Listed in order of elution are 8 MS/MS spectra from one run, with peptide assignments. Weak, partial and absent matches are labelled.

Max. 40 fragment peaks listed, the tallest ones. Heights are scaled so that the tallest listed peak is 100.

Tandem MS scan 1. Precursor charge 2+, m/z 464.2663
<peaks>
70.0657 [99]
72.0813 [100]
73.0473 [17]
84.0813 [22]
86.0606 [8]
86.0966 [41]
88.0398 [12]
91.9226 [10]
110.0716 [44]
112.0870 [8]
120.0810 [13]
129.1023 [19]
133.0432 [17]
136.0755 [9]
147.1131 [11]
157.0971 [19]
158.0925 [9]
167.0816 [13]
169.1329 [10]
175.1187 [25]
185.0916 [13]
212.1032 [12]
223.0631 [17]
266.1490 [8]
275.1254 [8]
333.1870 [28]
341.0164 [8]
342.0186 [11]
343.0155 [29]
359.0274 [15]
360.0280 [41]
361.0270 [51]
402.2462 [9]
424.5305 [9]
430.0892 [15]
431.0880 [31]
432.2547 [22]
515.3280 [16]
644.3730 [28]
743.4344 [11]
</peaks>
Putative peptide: SPLDILNR
Reliability: 0.45
Other candidates: SPIDILNR 0.45
Neutral mass: 926.518 Da
Fragment ions (first sequence): 70.0657 immonium P; 86.0966 immonium L/I; 88.0398 immonium D; 112.0870 immonium R-NH3; 157.0971 a2; 158.0925 y1-NH3; 167.0816 b2-H2O; 175.1187 y1; 185.0916 b2; 402.2462 y3; 515.3280 y4; 743.4344 y6

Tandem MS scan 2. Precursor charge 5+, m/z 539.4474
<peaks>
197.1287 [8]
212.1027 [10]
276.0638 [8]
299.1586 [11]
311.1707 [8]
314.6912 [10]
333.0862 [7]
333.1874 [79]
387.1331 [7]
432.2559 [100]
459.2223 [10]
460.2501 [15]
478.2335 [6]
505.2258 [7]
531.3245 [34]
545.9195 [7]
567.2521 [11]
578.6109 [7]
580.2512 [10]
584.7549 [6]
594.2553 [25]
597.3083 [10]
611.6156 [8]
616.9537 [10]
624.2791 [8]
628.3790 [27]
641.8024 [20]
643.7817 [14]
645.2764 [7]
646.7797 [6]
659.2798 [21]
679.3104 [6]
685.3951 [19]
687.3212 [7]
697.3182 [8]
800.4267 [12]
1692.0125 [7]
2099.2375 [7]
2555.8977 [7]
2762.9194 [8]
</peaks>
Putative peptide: KPEC(cam)GSWDVSHQPETADTAHGVER
Reliability: 0.90
Formula: C112H169N35O41S | Precursor error: +2.6 ppm | Species: Homo sapiens | Neutral mass: 2692.201 Da | Order taken from the database: K1-S6, V9-Q12, P13-T15, A16-A19, G21-R24
Fragment ions: 299.1586 y5^2+; 387.1331 int(PEC(cam)); 460.2501 y4; 478.2335 y9^2+; 578.6109 y16^3+; 580.2512 b15^3+; 597.3083 y5; 616.9537 y17^3+; 641.8024 y12^2+; 659.2798 b6; 697.3182 y13-NH3^2+

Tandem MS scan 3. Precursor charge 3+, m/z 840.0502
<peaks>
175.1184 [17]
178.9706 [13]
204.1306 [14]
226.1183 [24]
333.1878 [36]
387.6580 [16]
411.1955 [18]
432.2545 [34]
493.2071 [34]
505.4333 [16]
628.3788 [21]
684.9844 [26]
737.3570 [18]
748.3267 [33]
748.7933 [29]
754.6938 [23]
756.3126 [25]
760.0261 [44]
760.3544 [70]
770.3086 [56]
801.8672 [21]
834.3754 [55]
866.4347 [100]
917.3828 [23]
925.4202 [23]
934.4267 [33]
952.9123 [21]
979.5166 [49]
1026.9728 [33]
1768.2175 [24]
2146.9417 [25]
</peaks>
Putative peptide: (pyro)-QEPQGQEHQGGENHLAENTLYR
Reliability: 0.90
Formula: C105H156N34O39 | Precursor error: +0.7 ppm | Species: Homo sapiens | Neutral mass: 2517.129 Da | Order taken from the database: Q1-E2, P3-Q4, G5-Q6, E7-H8, G10-H14, A16-Y21
Fragment ions: 175.1184 y1; 226.1183 int(PQ); 411.1955 int(PQGQ); 737.3570 y13^2+; 760.0261 y20^3+; 760.3544 y20^3+ iso1; 770.3086 b14^2+; 834.3754 precursor-NH3^3+; 866.4347 y7; 917.3828 b8; 925.4202 y16-H2O^2+; 934.4267 y16^2+; 979.5166 y8; 1026.9728 y18^2+

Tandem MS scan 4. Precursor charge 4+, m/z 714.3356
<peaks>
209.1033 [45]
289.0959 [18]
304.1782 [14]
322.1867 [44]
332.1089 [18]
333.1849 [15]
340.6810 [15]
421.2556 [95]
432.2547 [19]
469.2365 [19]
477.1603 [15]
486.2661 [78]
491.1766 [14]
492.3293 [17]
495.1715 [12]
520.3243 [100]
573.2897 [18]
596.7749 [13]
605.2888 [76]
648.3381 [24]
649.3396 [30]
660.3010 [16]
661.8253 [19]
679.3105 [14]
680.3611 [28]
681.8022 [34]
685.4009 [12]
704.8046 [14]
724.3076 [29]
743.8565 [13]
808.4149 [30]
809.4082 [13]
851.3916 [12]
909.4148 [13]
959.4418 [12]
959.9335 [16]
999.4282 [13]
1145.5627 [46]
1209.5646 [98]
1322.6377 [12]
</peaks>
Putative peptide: HAIVVC(cam)QETDDTYIPLNHM(ox)DPNQK
Reliability: 0.99
Formula: C121H188N34O42S2 | Precursor error: +2.5 ppm | Species: Homo sapiens | Neutral mass: 2853.313 Da | Order taken from the database: H1-A2, T9-D10, D11-Y13, P15-L16, N17-D20, P21-K24
Fragment ions: 209.1033 b2; 289.0959 int(C(cam)Q); 304.1782 b3-H2O; 322.1867 b3; 332.1089 int(TDD); 340.6810 b6^2+; 421.2556 b4; 469.2365 b8^2+; 486.2661 y4; 492.3293 a5; 495.1715 int(DDTY); 520.3243 b5; 573.2897 y10-CH4SO^2+; 596.7749 y10-NH3^2+; 605.2888 y10^2+; 661.8253 y11^2+; 680.3611 b6; 724.3076 int(PLNHM(ox)D); 808.4149 b7; 851.3916 y14^2+; 959.4418 y16^2+; 999.4282 y8; 1145.5627 y10-CH4SO; 1209.5646 y10; 1322.6377 y11

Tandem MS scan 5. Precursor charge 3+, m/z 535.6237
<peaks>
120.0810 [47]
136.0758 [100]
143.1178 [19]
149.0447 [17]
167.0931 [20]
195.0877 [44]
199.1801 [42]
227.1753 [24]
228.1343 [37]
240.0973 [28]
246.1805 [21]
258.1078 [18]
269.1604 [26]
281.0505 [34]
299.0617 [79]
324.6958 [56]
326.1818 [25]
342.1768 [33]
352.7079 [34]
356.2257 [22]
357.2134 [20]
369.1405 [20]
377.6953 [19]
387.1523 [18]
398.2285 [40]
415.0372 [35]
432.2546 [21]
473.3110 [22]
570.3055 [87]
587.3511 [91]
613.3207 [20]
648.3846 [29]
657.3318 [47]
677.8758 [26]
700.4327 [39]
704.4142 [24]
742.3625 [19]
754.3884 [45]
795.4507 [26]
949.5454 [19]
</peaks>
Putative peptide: LIEQEEYLNVQVK
Reliability: 0.99
Formula: C72H117N17O24 | Precursor error: +2.2 ppm | Species: Homo sapiens | Neutral mass: 1603.849 Da | Order taken from the database: E3-E5, V10-Q11, V12-K13
Fragment ions: 136.0758 immonium Y; 199.1801 a2; 227.1753 b2; 246.1805 y2; 342.1768 int(NVQ); 357.2134 y3-NH3; 369.1405 int(EQE-H2O); 387.1523 int(EQE); 432.2546 y7^2+; 473.3110 y4; 587.3511 y5; 613.3207 b5; 700.4327 y6; 742.3625 b6

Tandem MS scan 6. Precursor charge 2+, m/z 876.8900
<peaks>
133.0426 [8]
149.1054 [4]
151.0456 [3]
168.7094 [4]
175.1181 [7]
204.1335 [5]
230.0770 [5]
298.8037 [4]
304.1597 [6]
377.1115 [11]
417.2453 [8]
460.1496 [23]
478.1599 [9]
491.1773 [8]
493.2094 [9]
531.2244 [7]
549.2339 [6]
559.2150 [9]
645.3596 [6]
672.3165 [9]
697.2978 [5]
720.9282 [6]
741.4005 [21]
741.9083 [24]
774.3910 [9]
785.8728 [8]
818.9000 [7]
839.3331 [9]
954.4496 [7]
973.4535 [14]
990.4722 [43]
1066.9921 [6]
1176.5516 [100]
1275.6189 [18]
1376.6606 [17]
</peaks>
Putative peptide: NDM(ox)TVWSEEVEIER
Reliability: 0.99
Formula: C73H113N19O29S | Precursor error: -1.0 ppm | Species: Homo sapiens | Neutral mass: 1751.765 Da | Order taken from the database: N1-D2, S7-E8, V10-E11
Fragment ions: 175.1181 y1; 230.0770 b2; 304.1597 y2; 377.1115 b3; 417.2453 y3; 460.1496 b4-H2O; 478.1599 b4; 559.2150 b5-H2O; 645.3596 y5; 774.3910 y6; 973.4535 y8-NH3; 990.4722 y8; 1176.5516 y9; 1275.6189 y10; 1376.6606 y11

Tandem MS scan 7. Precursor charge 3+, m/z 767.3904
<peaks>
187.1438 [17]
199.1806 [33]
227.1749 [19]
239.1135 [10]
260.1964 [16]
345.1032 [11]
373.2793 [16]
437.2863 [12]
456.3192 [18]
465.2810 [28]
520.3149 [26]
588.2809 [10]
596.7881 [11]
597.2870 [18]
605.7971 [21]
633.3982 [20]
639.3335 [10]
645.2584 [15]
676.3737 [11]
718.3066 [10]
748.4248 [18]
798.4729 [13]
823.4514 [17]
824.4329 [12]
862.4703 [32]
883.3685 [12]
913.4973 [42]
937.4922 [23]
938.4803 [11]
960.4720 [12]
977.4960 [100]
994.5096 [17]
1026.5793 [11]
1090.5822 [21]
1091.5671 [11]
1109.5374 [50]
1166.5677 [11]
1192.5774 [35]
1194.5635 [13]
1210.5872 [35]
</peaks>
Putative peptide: no confident match
Neutral mass: 2299.149 Da

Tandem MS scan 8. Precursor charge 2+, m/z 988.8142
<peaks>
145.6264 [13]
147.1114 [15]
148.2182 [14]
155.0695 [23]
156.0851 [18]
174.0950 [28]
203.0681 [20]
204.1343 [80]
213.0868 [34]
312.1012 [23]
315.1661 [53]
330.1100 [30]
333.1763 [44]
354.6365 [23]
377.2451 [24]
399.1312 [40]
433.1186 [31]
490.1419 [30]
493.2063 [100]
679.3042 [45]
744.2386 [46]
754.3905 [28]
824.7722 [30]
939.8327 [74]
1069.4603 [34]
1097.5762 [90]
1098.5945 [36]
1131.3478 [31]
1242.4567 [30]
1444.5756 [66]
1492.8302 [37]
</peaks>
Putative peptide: no peptide assigned
Neutral mass: 1975.614 Da

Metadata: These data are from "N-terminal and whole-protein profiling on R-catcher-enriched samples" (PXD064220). Organism: Homo sapiens. Experimental condition: material: cell line lysate, R-catcher-enriched proteins; treatment: R-catcher pull-down (N-terminal arginylation binder); extract: whole-protein tryptic digest, high-pH RPLC fractionated; fraction: high-pH fraction 12. The peptides come from proteins digested with trypsin. MS/MS on Q Exactive, fragmentation by HCD.